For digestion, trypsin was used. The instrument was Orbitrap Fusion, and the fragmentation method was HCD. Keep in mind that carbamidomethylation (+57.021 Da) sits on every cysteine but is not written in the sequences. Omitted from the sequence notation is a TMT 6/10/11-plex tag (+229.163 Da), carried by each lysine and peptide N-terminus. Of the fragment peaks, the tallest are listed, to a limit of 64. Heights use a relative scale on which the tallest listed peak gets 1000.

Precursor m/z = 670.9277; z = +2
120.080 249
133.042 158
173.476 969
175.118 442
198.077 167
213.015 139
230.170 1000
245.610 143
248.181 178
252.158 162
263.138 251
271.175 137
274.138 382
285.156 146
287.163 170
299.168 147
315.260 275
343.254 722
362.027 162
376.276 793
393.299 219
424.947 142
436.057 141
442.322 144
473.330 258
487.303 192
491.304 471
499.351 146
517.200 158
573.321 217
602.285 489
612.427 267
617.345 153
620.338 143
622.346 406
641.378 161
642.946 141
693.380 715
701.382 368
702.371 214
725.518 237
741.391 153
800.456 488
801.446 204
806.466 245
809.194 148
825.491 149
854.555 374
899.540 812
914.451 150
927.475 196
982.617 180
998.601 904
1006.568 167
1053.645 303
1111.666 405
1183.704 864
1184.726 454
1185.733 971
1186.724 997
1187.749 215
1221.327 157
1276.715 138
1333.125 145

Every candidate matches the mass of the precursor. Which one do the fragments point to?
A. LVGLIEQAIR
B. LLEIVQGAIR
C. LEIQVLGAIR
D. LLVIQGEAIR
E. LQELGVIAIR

Answer A: LVGLIEQAIR. The counts of b and y ions that match are 12 for A, 5 for B, 5 for C, 5 for D and 5 for E.

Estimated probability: 99%
Fragment matches:
mz,ion
175.118,y1
230.170,tag ion
271.175,y2-NH3
315.260,a1
343.254,b1
442.322,b2
487.303,y4
499.351,b3
612.427,b4
725.518,b5
825.491,y7-NH3
854.555,b6
899.540,y8
982.617,b7
998.601,y9
1053.645,b8